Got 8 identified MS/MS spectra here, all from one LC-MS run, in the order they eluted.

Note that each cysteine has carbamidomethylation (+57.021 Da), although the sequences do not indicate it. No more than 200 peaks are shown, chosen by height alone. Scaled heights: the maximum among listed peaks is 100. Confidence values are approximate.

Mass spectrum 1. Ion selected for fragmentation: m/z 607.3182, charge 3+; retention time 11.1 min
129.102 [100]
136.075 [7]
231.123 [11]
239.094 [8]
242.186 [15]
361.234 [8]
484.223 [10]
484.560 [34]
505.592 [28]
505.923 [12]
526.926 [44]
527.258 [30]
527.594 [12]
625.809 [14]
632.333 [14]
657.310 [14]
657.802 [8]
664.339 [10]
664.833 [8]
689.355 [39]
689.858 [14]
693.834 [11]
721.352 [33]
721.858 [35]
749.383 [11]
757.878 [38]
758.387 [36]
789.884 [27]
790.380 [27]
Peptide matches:
1. LKHNFGM[Oxidation]ARPEGYRK (probable, 90%)
Marked peaks:
mz,ion
129.10,y1-H2O+
136.08,immonium Y
242.19,b2+
361.23,b3-H2O+
526.93,y13+++
527.26,y13+++ 13C
527.59,y13+++ 13C2
632.33,y11-CH4SO++
664.34,y11++
689.36,y12-CH4SO++
689.86,y12-CH4SO++ 13C
721.35,y12++
721.86,y12++ 13C
749.38,y6+
757.88,y13-CH4SO++
758.39,y13-CH4SO++ 13C
789.88,y13++
790.38,y13++ 13C

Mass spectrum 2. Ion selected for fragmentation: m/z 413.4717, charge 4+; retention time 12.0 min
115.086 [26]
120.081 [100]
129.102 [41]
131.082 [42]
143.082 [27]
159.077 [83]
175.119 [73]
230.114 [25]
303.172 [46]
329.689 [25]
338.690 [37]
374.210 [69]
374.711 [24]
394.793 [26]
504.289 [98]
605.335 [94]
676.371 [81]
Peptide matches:
1. FRVQGSASAAATGGSKR (probable, 90%)
Marked peaks:
mz,ion
115.09,AA-CO internal
120.08,immonium F
131.08,SA-CO internal
143.08,AA internal
159.08,SA internal
175.12,y1+
230.11,ASA internal
303.17,y6++
329.69,y7-H2O++
338.69,y7++
374.21,y8++
374.71,y8++ 13C
504.29,y5+
605.34,y6+
676.37,y7+

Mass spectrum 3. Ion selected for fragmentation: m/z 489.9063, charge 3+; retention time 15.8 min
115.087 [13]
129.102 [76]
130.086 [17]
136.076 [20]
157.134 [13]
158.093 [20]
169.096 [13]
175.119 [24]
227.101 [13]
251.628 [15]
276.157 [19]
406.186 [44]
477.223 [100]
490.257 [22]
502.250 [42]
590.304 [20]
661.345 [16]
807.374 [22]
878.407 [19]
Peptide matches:
1. AGQAHAEAAALAACR (probable, 90%)
Marked peaks:
mz,ion
158.09,y1-NH3+
175.12,y1+
406.19,y3+
477.22,y4+
502.25,y10++
590.30,y5+
661.35,y6+
807.37,b9+
878.41,b10+

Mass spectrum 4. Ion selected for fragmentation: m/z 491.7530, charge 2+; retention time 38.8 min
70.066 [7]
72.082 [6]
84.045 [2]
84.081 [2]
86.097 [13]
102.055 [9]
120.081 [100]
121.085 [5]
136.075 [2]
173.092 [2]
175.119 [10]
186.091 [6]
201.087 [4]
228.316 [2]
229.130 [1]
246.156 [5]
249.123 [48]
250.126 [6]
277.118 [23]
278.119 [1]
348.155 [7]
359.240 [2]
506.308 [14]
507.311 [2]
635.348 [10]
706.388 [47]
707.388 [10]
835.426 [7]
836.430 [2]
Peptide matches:
1. FEAEFLAR (confident, 99%)
Marked peaks:
mz,ion
84.05,immonium E-H2O
86.10,immonium L/I
102.06,immonium E
120.08,immonium F
121.09,immonium F 13C
173.09,EA-CO internal
175.12,y1+
201.09,EA internal
229.13,y2-NH3+
246.16,y2+
249.12,a2+
250.13,a2+ 13C
277.12,b2+
278.12,b2+ 13C
348.16,b3+
359.24,y3+
506.31,y4+
507.31,y4+ 13C
635.35,y5+
706.39,y6+
707.39,y6+ 13C
835.43,y7+
836.43,y7+ 13C

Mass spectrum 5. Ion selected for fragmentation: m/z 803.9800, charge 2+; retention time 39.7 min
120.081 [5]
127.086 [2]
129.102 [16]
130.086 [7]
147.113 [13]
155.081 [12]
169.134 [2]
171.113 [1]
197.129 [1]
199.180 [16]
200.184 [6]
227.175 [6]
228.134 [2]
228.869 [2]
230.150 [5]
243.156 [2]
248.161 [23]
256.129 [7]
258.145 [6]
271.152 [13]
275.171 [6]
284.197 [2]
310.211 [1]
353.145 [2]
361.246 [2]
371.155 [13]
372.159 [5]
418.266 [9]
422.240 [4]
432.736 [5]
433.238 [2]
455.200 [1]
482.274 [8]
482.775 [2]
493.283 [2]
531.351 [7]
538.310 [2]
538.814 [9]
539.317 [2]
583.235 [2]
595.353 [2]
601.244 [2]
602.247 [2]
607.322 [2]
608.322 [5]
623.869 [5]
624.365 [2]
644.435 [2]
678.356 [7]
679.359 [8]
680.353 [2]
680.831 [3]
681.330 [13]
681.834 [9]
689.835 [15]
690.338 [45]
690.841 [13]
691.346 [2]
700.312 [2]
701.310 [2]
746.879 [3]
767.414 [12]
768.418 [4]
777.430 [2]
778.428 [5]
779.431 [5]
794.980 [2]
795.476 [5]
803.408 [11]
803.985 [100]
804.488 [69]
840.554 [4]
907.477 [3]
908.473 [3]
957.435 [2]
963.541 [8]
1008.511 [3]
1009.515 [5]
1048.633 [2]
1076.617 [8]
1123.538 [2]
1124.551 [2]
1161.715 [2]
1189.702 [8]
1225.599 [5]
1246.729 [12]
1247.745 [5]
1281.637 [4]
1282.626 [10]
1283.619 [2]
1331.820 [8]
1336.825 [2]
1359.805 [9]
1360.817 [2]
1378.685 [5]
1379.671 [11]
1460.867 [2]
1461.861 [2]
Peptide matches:
1. GGRPAVTQPVLLGITK (probable, 90%)
Marked peaks:
mz,ion
129.10,y1-H2O+
130.09,y1-NH3+
147.11,y1+
230.15,y2-H2O+
243.16,a3+
248.16,y2+
271.15,b3+
284.20,LLG internal
310.21,PVL internal
361.25,y3+
418.27,y4+
432.74,b9++
433.24,b9++ 13C
482.27,b10++
482.78,b10++ 13C
531.35,y5+
538.31,b6+
538.81,b11++
539.32,b11++ 13C
595.35,b12++
623.87,b13++
624.37,b13++ 13C
644.44,y6+
767.41,b8+
768.42,b8+ 13C
794.98,parent-H2O++
795.48,parent-NH3++
803.99,parent++
804.49,parent++ 13C
840.55,y8+
963.54,b10+
1048.63,a11+
1076.62,b11+
1161.72,a12+
1189.70,b12+
1246.73,b13+
1331.82,a14+
1336.83,y13+
1359.81,b14+
1360.82,b14+ 13C
1460.87,b15+
1461.86,b15+ 13C
Probable second peptide in the scan: ILPGTDTEVANAFQK [z=2] - b2+ 227.18, y2+ 275.17, y3+ 422.24, y5+ 607.32, y6+ 678.36, y7+ 777.43

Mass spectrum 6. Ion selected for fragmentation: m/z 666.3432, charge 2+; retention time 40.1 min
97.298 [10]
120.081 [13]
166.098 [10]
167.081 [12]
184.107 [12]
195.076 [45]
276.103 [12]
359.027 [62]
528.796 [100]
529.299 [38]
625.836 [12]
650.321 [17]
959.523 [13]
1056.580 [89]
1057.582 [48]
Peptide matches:
1. QM[Oxidation]PPLVFAGEAR (probable, 90%)
Marked peaks:
mz,ion
120.08,immonium F
276.10,b2+
528.80,y10++
529.30,y10++ 13C
650.32,y6+
959.52,y9+
1056.58,y10+
1057.58,y10+ 13C

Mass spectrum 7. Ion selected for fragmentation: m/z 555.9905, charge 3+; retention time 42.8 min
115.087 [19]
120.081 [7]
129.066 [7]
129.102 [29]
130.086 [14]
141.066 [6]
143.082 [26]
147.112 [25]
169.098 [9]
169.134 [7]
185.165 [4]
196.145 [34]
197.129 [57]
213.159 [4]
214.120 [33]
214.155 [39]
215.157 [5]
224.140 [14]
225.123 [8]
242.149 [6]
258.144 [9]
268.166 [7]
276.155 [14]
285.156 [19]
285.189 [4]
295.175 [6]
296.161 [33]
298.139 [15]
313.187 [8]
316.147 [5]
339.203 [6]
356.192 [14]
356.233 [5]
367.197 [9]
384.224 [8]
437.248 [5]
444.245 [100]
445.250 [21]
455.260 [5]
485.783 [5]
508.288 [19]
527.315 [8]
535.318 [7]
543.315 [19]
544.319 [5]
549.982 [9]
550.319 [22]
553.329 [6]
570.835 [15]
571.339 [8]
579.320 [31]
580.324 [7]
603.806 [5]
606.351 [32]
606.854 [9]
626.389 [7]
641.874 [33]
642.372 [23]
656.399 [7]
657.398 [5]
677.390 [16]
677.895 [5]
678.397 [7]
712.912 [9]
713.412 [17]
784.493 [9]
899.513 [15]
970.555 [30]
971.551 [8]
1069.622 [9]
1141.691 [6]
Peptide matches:
1. QLAAAAAVADKLVPAEK (confident, 99%)
Marked peaks:
mz,ion
115.09,AA-CO internal
129.10,y1-H2O+
130.09,y1-NH3+
143.08,AA internal
147.11,y1+
169.10,PA internal
169.13,VP-CO internal
185.17,LV-CO internal
197.13,VP internal
213.16,LV internal
214.12,AAA internal
214.16,a2+
215.16,a2+ 13C
224.14,b2-H2O+
225.12,b2-NH3+
242.15,b2+
258.14,y2-H2O+
268.17,VPA internal
276.16,y2+
285.16,AAAA internal
285.19,a3+
295.18,b3-H2O+
296.16,b3-NH3+
298.14,PAE internal
313.19,b3+
367.20,b4-NH3+
384.22,b4+
437.25,b5-H2O+
444.25,y4+
445.25,y4+ 13C
455.26,b5+
485.78,y9++
508.29,b6-H2O+
535.32,y10++
543.32,y5+
544.32,y5+ 13C
549.98,parent-H2O+++
550.32,parent-NH3+++
553.33,b12-H2O++
570.84,y11++
571.34,y11++ 13C
579.32,b7-H2O+
580.32,b7-H2O+ 13C
606.35,y12++
606.85,y12++ 13C
641.87,y13++
642.37,y13++ 13C
656.40,y6+
657.40,y6+ 13C
677.39,y14++
677.90,y14++ 13C
678.40,y14++ 13C2
712.91,y15++
784.49,y7+
899.51,y8+
970.56,y9+
971.55,y9+ 13C
1069.62,y10+

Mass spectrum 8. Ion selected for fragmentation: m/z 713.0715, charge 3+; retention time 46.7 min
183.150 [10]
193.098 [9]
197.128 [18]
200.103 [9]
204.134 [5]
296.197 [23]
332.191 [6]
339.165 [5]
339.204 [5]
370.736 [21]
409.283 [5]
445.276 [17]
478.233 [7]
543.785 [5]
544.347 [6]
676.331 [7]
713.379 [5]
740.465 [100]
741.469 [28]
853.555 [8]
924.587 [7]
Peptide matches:
1. GYKEPTPIQAQAIPVVLQGK (probable, 90%)
Marked peaks:
mz,ion
193.10,a2+
197.13,PV internal
200.10,QA internal
204.13,y2+
296.20,PVV internal
332.19,y3+
339.20,PIQ internal
370.74,y7++
409.28,IPVV internal
445.28,y4+
478.23,b4+
544.35,y5+
676.33,b6+
740.47,y7+
741.47,y7+ 13C
853.56,y8+
924.59,y9+

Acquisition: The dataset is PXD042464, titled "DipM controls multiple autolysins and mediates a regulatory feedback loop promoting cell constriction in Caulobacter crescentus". In terms of species, the sample is from Caulobacter vibrioides. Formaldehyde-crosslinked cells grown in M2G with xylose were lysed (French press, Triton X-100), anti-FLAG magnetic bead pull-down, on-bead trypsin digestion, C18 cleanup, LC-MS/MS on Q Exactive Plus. Experimental condition: strain: NA1000 derivative; material: cells; extract: anti-FLAG co-immunoprecipitation after formaldehyde crosslinking. The enzyme used for digestion was trypsin. Instrument: Q Exactive Plus (fragmentation by HCD).